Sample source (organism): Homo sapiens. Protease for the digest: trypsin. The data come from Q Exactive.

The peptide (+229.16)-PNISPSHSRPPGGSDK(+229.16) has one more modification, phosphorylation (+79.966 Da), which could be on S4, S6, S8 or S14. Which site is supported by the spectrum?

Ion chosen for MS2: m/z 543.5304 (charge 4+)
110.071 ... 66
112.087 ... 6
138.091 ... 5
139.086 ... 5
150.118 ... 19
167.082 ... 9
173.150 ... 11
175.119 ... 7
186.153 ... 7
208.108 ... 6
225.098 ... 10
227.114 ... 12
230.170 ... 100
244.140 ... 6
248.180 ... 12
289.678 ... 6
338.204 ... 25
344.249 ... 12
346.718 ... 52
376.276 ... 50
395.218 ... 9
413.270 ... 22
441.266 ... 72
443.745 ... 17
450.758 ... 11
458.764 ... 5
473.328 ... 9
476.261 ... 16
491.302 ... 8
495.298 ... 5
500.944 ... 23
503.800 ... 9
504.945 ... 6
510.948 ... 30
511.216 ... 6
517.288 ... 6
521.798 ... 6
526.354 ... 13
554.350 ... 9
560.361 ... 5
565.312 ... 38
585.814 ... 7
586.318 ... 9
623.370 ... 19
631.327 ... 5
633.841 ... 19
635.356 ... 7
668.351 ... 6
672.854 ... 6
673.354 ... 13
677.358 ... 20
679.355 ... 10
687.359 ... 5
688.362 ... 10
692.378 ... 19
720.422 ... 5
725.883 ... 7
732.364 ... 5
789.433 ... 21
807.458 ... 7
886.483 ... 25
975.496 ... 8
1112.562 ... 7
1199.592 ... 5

The modification is assigned to S4: (+229.16)-PNIS(+79.97)PSHSRPPGGSDK(+229.16). The modification must be on S4, not on S6, to fit y11 2+ at 677.358 and y12 2+ at 725.883. The modification must be on S4, not on S8, to fit y9 2+ at 565.312, y10 2+ at 633.841 and y11 2+ at 677.358. Supporting ion data: y9 2+ at 565.312, y6 at 789.433 and y7 at 886.483. Fit: S4, not S14.

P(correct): 0.99
Assigned peaks: 376.276 -> y1 | 491.302 -> y2 | 635.356 -> y4 | 692.378 -> y5 | 789.433 -> y6 | 395.218 -> y6 2+ | 886.483 -> y7 | 443.745 -> y7 2+ | 521.798 -> y8 2+ | 565.312 -> y9 2+ | 633.841 -> y10 2+ | 677.358 -> y11 2+ | 725.883 -> y12 2+ | 441.266 -> b2 | 554.350 -> b3 | 668.351 -> y11-H2O 2+ | 623.370 -> b4-H3PO4 | 720.422 -> b5-H3PO4 | 807.458 -> b6-H3PO4 | 413.270 -> a2 | 526.354 -> a3 | 225.098 -> int. SH | 244.140 -> int. SR | 511.216 -> int. PPGGSD | 110.071 -> H immonium | 112.087 -> R-NH3 immonium | 230.170 -> intact tag